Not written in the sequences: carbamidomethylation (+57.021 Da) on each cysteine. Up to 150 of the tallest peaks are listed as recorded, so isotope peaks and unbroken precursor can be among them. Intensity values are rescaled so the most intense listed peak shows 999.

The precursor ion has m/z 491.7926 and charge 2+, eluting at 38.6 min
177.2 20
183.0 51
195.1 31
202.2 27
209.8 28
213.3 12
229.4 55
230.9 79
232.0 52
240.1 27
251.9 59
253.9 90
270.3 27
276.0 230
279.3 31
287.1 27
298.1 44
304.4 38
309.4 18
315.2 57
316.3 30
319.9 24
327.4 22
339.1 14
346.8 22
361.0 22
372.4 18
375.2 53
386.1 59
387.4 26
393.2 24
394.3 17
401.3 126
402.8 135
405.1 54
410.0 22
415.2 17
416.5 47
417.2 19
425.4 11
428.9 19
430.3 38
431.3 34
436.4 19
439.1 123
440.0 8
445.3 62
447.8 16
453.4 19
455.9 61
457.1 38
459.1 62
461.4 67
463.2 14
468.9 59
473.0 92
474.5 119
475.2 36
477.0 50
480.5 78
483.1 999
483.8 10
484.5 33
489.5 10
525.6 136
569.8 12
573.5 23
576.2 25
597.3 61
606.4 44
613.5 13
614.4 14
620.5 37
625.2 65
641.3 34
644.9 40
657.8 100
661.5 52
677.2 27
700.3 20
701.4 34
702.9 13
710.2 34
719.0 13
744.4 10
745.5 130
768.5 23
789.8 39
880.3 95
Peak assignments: no assignments
Proposed peptide: no peptide assigned

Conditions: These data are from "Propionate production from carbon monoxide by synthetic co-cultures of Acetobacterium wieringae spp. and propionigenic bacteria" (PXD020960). The study covers Acetobacterium wieringae and Anaerotignum neopropionicum DSM 3847. Conditions of this sample: strain: Acetobacterium wieringae strain JM + Anaerotignum neopropionicum DSM 3847; material: cell pellet; treatment: carbon monoxide with 20 mM acetate; medium: basal medium with 1 mM formate, 0.1 g/L yeast extract, 20 mM acetate, CO/N2/CO2 (50:30:20) headspace; time: day 15; extract: SDS lysate, in-gel trypsin digest; fraction: gel slice 4. The protease here was trypsin. The instrument was LTQ Orbitrap, and the fragmentation method was CID. Fragment masses are of low resolution, good to about 0.5 m/z.